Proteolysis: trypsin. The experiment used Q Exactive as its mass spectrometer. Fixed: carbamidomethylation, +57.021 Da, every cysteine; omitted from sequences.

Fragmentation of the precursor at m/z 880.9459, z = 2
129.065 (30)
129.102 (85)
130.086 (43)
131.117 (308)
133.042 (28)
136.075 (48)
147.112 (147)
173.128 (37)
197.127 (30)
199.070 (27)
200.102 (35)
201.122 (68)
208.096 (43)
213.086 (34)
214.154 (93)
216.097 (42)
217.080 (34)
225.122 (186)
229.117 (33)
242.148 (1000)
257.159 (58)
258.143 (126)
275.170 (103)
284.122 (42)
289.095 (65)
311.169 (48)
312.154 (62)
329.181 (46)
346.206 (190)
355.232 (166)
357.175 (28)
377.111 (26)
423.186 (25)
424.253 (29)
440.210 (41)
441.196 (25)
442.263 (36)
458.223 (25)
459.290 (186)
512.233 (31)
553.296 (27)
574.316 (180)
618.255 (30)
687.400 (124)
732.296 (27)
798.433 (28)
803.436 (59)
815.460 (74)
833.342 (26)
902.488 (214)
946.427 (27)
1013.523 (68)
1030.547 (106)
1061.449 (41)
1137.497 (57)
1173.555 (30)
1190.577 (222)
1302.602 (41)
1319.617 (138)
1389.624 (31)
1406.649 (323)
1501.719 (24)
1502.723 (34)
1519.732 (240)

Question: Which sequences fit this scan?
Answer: LQLSECQSQLDLAQK [very strong]

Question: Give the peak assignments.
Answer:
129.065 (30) ?
129.102 (85) y1-H2O
130.086 (43) y1-NH3
131.117 (308) ?
133.042 (28) C(cam) immonium
136.075 (48) ?
147.112 (147) y1
173.128 (37) LS-CO internal
197.127 (30) ?
199.070 (27) SE-H2O internal
200.102 (35) AQ internal
201.122 (68) LS internal
208.096 (43) ?
213.086 (34) ?
214.154 (93) a2
216.097 (42) QS internal
217.080 (34) SE internal
225.122 (186) b2-NH3
229.117 (33) LD internal
242.148 (1000) b2
257.159 (58) y2-H2O
258.143 (126) y2-NH3
275.170 (103) y2
284.122 (42) ?
289.095 (65) CQ internal
311.169 (48) ?
312.154 (62) ?
329.181 (46) y3-NH3
346.206 (190) y3
355.232 (166) b3
357.175 (28) QLD internal
377.111 (26) SEC internal
423.186 (25) ?
424.253 (29) b4-H2O
440.210 (41) ?
441.196 (25) ?
442.263 (36) b4
458.223 (25) QLSE internal
459.290 (186) y4
512.233 (31) ?
553.296 (27) b5-H2O
574.316 (180) y5
618.255 (30) ?
687.400 (124) y6
732.296 (27) ?
798.433 (28) y7-NH3
803.436 (59) ?
815.460 (74) y7
833.342 (26) ?
902.488 (214) y8
946.427 (27) b8
1013.523 (68) y9-NH3
1030.547 (106) y9
1061.449 (41) ?
1137.497 (57) ?
1173.555 (30) y10-NH3
1190.577 (222) y10
1302.602 (41) b11
1319.617 (138) y11
1389.624 (31) y12-NH3
1406.649 (323) y12
1501.719 (24) y13-H2O
1502.723 (34) y13-H2O isotope
1519.732 (240) y13

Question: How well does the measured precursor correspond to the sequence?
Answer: The m/z calculates to 880.9460, so the error is -0.1 ppm.

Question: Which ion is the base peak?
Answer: Identity of m/z 242.148: b2 - the first 2 residues (LQ), charge 1+.

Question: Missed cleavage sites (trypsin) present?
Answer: No site was missed.